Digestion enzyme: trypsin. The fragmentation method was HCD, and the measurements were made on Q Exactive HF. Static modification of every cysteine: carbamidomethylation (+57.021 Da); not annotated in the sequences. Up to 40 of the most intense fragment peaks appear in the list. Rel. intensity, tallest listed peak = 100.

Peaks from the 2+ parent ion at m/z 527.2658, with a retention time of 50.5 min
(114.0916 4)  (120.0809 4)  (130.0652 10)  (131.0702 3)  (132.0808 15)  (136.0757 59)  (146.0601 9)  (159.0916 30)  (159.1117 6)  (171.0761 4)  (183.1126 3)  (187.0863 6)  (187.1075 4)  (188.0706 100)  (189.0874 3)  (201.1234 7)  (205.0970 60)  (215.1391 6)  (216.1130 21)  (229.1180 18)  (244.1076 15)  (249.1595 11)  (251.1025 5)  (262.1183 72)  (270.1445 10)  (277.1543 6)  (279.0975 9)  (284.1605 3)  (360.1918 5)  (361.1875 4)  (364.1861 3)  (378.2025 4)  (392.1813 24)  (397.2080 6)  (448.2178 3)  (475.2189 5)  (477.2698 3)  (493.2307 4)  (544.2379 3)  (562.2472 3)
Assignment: IDYITSVGW (0.98)
Mods: none
Calculated monoisotopic mass: 1052.5179 Da
Mass error: -0.8 ppm
Intensity explained: 64%
Bond coverage: 6 of 8
Measured neutral mass: 1052.517 Da
Order taken from the database: I1-D2, I4-T5
Assignments:
(114.0916 4)[?]  (120.0809 4)[?]  (130.0652 10)[?]  (131.0702 3)[?]  (132.0808 15)[?]  (136.0757 59)[Y immonium]  (146.0601 9)[?]  (159.0916 30)[W immonium]  (159.1117 6)[int SV-CO]  (171.0761 4)[int TS-H2O]  (183.1126 3)[?]  (187.0863 6)[y1-H2O+]  (187.1075 4)[int SV]  (188.0706 100)[?]  (189.0874 3)[int TS]  (201.1234 7)[a2+]  (205.0970 60)[y1+]  (215.1391 6)[int IT]  (216.1130 21)[?]  (229.1180 18)[b2+]  (244.1076 15)[y2-H2O+]  (249.1595 11)[int YI-CO]  (251.1025 5)[int DY-CO]  (262.1183 72)[y2+]  (270.1445 10)[?]  (277.1543 6)[int YI]  (279.0975 9)[int DY]  (284.1605 3)[?]  (360.1918 5)[int YIT-H2O]  (361.1875 4)[y3+]  (364.1861 3)[a3+]  (378.2025 4)[int YIT]  (392.1813 24)[b3+]  (397.2080 6)[?]  (448.2178 3)[y4+]  (475.2189 5)[?]  (477.2698 3)[?]  (493.2307 4)[int DYIT]  (544.2379 3)[?]  (562.2472 3)[?]